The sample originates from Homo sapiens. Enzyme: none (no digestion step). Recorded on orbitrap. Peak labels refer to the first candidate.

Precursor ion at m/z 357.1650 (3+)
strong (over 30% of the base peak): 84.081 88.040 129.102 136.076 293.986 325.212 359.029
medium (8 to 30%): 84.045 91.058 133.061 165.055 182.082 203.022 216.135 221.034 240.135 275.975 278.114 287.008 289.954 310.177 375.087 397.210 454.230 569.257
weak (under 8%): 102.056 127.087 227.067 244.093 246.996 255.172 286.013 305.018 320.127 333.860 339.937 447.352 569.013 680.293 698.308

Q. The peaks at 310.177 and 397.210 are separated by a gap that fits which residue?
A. The gap comes to 87.033. The residue that fits is serine (S), residue mass 87.032.

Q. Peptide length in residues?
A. Length: 9 residues.

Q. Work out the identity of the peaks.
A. y1 = 182.082; y2 = 310.177; y3 = 397.210; y4 = 454.230; y5 = 569.257; y6 = 698.308; b2 = 244.093; y6-18 = 680.293; b2-17 = 227.067; a1 = 88.040; immonium E-18 = 84.045; immonium K-17 = 84.081; immonium E = 102.056; immonium Y = 136.076

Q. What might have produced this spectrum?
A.
- DQKEDGSKY (confident, 99%)

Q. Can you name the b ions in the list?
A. b2.

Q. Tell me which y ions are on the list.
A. y1, y2, y3, y4, y5 and y6.

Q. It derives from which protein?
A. Activity-dependent neuroprotector homeobox protein (ADNP, Q9H2P0), residues 928 to 936.

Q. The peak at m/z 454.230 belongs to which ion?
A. m/z 454.230: y4, the last 4 residues (GSKY), charge 1+.